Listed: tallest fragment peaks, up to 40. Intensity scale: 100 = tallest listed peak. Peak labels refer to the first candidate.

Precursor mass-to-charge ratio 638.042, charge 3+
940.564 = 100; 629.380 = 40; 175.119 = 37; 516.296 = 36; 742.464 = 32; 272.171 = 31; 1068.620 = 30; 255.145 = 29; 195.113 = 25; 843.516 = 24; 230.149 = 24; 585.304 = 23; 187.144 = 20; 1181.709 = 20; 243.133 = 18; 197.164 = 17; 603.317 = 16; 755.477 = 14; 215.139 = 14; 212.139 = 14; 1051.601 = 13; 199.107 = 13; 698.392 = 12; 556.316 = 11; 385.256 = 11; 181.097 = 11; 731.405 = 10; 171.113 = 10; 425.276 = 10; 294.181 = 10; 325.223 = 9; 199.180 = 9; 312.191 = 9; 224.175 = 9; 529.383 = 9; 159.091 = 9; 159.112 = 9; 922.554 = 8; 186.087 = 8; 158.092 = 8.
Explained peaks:
m/z 158.09: y1-NH3
m/z 171.11: int PT-CO
m/z 175.12: y1
m/z 181.10: int PT-H2O
m/z 187.14: int TL-CO
m/z 199.11: int PT
m/z 212.14: int TK-H2O
m/z 215.14: int TL
m/z 224.18: b2-H2O
m/z 230.15: int TK
m/z 243.13: int LE
m/z 255.15: y2-NH3
m/z 272.17: y2
m/z 294.18: int PTL-H2O
m/z 312.19: int PTL
m/z 385.26: y3
m/z 425.28: int PTLL
m/z 516.30: y4
m/z 556.32: int PTLLM
m/z 585.30: b5-H2O
m/z 603.32: b5
m/z 629.38: y5
m/z 731.41: b6
m/z 742.46: y6
m/z 843.52: y7
m/z 922.55: y8-H2O
m/z 940.56: y8
m/z 1051.60: b9-H2O
m/z 1068.62: y9
m/z 1181.71: y10
Possible identities:
1) KLEMTKIQPTLLMIPR [99%]
PTMs: none; Backbone bonds with an ion: 11 of 15; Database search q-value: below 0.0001; Protein: Serpin family G member 1 (SERPING1, F7CZW9); Observed mass: 1911.104 Da

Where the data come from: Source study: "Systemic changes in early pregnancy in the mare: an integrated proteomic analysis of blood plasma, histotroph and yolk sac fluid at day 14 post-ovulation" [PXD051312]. Source organism: Equus caballus. Protease for the digest: trypsin. Method used for fragmentation: HCD.